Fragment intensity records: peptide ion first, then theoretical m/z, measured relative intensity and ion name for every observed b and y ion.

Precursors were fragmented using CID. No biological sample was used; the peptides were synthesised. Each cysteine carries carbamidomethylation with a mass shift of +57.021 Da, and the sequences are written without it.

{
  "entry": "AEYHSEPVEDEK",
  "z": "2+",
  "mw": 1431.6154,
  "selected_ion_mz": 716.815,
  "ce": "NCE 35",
  "x": [276.16, 359.15, 391.18, 407.67, 423.20, 501.21, 520.22, 521.73, 535.24, 588.24, 616.78, 619.29, 681.30, 717.28, 845.39, 913.41, 932.42, 1042.45, 1069.48, 1157.47, 1232.54, 1286.52],
  "RelativeIntensity": [22, 15, 10, 2, 3, 12, 16, 5, 52, 33, 73, 6, 24, 2, 7, 7, 100, 24, 18, 61, 8, 14],
  "ion": ["y2", "b6++", "y3", "b7++", "y7++", "b4", "y4", "b9++", "y9++", "b5", "y10++", "y5", "y11++", "b6", "y7", "b8", "y8", "b9", "y9", "b10", "y10", "b11"]
}

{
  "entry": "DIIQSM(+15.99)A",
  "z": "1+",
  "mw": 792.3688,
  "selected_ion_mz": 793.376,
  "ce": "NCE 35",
  "x": [229.12, 237.09, 324.12, 342.20, 452.18, 470.26, 557.29, 565.27, 678.35, 704.33],
  "RelativeIntensity": [4, 3, 41, 13, 95, 31, 32, 93, 4, 100],
  "ion": ["b2", "y2", "y3", "b3", "y4", "b4", "b5", "y5", "y6", "b6"]
}

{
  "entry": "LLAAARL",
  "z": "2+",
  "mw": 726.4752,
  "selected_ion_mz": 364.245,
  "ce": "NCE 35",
  "x": [227.18, 298.21, 307.70, 359.24, 430.28, 501.31, 596.39, 614.40],
  "RelativeIntensity": [52, 10, 2, 5, 9, 100, 2, 4],
  "ion": ["b2", "b3", "y6++", "y3", "y4", "y5", "b6", "y6"]
}

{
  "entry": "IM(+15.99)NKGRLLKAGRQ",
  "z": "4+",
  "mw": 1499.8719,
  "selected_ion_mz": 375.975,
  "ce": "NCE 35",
  "x": [180.60, 216.12, 261.13, 333.55, 336.71, 357.55, 358.70, 360.20, 393.25, 414.26, 415.24, 431.24, 452.27, 463.27, 471.78, 499.81, 535.83, 563.86],
  "RelativeIntensity": [8, 7, 2, 4, 3, 13, 2, 100, 1, 41, 3, 15, 8, 76, 6, 6, 17, 1],
  "ion": ["y3++", "y4++", "b2", "y9+++", "y6++", "b9+++", "b6++", "y3", "y7++", "y11+++", "b7++", "y4", "b12+++", "y12+++", "b8++", "y9++", "b9++", "y10++"]
}

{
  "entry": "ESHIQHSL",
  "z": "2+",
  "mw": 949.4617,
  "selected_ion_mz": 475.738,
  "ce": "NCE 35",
  "x": [219.13, 354.14, 356.19, 366.67, 367.70, 410.19, 411.22, 467.22, 484.25, 597.34, 732.34],
  "RelativeIntensity": [2, 1, 1, 2, 8, 9, 3, 100, 1, 2, 2],
  "ion": ["y2", "b3", "y3", "b6++", "y6++", "b7++", "y7++", "b4", "y4", "y5", "b6"]
}

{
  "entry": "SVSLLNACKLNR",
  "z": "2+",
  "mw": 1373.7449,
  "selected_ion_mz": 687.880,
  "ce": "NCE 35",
  "x": [274.14, 289.16, 381.21, 387.22, 402.25, 438.23, 487.26, 494.77, 500.31, 530.34, 543.80, 551.31, 594.83, 600.82, 614.35, 644.36, 761.41, 845.42, 875.45, 973.51, 988.54, 1086.60, 1101.62, 1188.65, 1200.64],
  "RelativeIntensity": [10, 9, 2, 7, 19, 10, 3, 19, 7, 18, 10, 30, 85, 5, 17, 28, 41, 2, 100, 1, 52, 14, 8, 26, 11],
  "ion": ["b3", "y2", "y6++", "b4", "y3", "y7++", "b9++", "y8++", "b5", "y4", "b10++", "y9++", "y10++", "b11++", "b6", "y11++", "y6", "b8", "y7", "b9", "y8", "b10", "y9", "y10", "b11"]
}